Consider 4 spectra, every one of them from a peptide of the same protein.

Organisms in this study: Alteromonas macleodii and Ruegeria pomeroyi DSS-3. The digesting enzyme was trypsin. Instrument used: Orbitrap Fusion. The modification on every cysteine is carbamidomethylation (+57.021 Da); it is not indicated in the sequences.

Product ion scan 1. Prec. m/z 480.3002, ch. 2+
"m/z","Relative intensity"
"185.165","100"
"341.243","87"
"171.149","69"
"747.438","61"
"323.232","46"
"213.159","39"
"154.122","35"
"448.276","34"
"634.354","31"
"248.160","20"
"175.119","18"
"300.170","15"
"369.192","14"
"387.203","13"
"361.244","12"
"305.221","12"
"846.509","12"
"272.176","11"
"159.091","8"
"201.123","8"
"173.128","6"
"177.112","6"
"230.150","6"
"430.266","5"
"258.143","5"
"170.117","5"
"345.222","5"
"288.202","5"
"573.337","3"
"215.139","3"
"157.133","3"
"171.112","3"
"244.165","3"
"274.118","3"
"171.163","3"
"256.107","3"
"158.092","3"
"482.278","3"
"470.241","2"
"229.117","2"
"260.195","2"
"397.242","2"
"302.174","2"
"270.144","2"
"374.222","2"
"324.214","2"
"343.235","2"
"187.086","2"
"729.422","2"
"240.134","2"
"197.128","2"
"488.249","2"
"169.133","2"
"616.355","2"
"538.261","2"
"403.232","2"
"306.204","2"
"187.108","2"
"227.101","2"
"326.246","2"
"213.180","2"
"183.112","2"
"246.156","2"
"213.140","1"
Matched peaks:
mz,ion
159.091,imm(W)
173.128,int. SL-CO
183.112,int. SL-H2O
185.165,a(2)
197.128,int. LT-H2O
201.123,int. SL
213.159,b(2)
215.139,int. LT
230.150,y(2)-H2O
248.160,y(2)
256.107,int. WS-H2O
272.176,int. LW-CO
274.118,int. WS
300.170,int. LW
326.246,b(3)
343.235,y(3)-H2O
361.244,y(3)
369.192,int. LWS-H2O
374.222,y(6)^2+
387.203,int. LWS
430.266,y(4)-H2O
448.276,y(4)
488.249,int. WSLT
634.354,y(5)
729.422,y(6)-H2O
747.438,y(6)
846.509,y(7)
Plausible peptides:
  LVLWSLTK (confidence 99%)

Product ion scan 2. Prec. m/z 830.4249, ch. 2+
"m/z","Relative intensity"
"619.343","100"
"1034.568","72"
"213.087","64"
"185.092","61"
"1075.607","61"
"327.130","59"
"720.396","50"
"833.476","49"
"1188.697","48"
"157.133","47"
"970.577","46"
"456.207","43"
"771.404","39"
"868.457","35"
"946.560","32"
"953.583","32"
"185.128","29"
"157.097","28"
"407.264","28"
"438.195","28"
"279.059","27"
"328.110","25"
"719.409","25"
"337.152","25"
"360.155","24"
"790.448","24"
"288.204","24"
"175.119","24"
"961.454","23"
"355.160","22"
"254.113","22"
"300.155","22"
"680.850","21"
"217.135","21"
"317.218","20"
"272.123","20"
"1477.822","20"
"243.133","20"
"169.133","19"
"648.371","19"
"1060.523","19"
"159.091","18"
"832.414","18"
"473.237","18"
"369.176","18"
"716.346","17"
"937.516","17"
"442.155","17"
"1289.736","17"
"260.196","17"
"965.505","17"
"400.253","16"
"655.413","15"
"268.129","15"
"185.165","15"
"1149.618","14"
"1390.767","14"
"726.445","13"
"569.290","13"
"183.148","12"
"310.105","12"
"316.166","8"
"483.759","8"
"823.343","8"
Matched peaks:
mz,ion
157.133,a(2)
185.128,b(2)
260.196,y(2)
300.155,b(3)
317.218,y(3)
400.253,y(4)-CH4SO
648.371,y(6)
655.413,y(7)-CH4SO
680.850,y(13)^2+
719.409,y(7)
726.445,y(8)-CH4SO
790.448,y(8)
937.516,y(9)
1034.568,y(10)
Plausible peptides:
  AIDPDNPFAAALM[Oxidation]GLK (confidence 99%)

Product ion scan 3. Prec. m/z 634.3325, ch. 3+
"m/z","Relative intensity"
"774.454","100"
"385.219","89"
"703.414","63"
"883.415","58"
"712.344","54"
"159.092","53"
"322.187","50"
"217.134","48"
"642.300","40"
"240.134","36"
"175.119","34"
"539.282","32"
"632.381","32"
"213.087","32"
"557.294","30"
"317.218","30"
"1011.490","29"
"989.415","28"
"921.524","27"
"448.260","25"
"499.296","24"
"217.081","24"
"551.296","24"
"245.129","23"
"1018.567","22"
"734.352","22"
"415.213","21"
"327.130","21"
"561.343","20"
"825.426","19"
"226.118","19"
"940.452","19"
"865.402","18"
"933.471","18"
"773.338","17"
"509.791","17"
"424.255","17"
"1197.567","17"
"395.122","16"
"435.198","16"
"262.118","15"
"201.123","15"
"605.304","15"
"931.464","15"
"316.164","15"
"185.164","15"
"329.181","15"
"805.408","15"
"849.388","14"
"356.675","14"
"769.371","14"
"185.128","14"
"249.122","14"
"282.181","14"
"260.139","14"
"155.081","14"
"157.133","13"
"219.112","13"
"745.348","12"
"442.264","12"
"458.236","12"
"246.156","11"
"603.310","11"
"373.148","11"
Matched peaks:
mz,ion
240.134,b(2)-H2O
316.164,int. PFA
317.218,y(3)
327.130,int. PDN
329.181,b(3)
424.255,b(4)-H2O
442.264,b(4)
448.260,y(4)
509.791,y(10)^2+
539.282,b(5)-H2O
557.294,b(5)
561.343,y(5)
632.381,y(6)
703.414,y(7)
769.371,b(7)
774.454,y(8)
865.402,b(8)-H2O
883.415,b(8)
921.524,y(9)
1018.567,y(10)
Plausible peptides:
  EKAIDPDNPFAAALMGLK (confidence 99%)
Probably co-isolated: RLDPCMSEVFTWADLPEAHMK [z=4] - b(3) 385.219, y(3) 415.213, b(5) 642.300, y(6) 712.344, b(6) 773.338, y(7) 825.426, y(8) 940.452, b(8) 989.415, y(9) 1011.490, y(10) 1197.567

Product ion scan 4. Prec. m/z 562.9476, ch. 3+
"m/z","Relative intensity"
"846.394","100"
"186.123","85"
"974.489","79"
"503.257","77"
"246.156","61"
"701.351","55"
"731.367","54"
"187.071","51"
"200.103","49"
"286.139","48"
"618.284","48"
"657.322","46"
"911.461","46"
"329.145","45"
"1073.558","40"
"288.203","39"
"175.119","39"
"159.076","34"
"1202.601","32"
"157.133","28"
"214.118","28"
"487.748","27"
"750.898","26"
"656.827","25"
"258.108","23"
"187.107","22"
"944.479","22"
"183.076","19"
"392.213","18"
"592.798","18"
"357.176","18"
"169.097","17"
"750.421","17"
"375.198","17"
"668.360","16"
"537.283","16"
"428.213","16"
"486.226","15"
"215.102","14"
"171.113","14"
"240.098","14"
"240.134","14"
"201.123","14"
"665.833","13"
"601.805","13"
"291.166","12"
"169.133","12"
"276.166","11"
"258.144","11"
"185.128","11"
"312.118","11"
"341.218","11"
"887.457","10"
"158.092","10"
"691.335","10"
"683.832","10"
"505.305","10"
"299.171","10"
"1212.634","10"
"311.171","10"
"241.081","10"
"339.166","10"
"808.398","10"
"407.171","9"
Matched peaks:
mz,ion
158.092,y(1)-NH3
159.076,a(2)
171.113,int. VA
175.119,y(1)
187.071,b(2)
187.107,int. DV-CO
200.103,int. AQ
215.102,int. DV
240.098,int. QE-H2O
246.156,y(2)
258.108,int. QE
258.144,a(3)
286.139,b(3)
299.171,int. VAQ
329.145,int. AQE
339.166,b(4)-H2O
357.176,b(4)
375.198,y(3)
428.213,int. VAQE
486.226,y(4)-NH3
487.748,y(8)^2+
503.257,y(4)
537.283,y(9)^2+
592.798,b(11)^2+
601.805,y(10)^2+
618.284,y(5)
656.827,b(12)^2+
657.322,y(11)-NH3^2+
665.833,y(11)^2+
701.351,y(12)^2+
731.367,y(6)
808.398,y(14)^2+
846.394,y(7)
974.489,y(8)
1073.558,y(9)
1202.601,y(10)
Plausible peptides:
  ADVAQEVKDLDQEAR (confidence 99%)

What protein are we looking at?
Helicase, putative (SPO1417, Q5LTJ7, Ruegeria pomeroyi).

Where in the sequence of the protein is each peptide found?
ADVAQEVKDLDQEAR (644-658), LVLWSLTK (688-695), EKAIDPDNPFAAALMGLK (939-956), AIDPDNPFAAALMGLK (941-956).

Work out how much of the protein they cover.
Of 959 residues, they cover 41 (4%).